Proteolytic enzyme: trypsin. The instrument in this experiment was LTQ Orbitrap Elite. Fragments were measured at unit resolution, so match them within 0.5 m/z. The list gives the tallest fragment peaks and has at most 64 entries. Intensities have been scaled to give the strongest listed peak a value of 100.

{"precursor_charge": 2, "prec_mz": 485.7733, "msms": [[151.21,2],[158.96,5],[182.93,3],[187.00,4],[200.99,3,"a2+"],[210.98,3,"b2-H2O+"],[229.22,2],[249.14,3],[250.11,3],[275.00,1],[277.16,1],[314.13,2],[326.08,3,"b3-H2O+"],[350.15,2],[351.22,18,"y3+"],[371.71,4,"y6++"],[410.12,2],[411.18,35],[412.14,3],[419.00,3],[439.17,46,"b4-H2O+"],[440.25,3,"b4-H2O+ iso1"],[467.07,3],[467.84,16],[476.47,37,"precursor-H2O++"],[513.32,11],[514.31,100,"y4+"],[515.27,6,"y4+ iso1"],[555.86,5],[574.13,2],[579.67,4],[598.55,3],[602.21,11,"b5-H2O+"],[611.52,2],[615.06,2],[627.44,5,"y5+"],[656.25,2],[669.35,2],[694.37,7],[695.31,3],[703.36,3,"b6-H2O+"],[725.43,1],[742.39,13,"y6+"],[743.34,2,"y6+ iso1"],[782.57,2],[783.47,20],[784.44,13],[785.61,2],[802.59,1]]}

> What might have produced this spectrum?
EVDIYTVK[+4.0251]
Match probability: 99%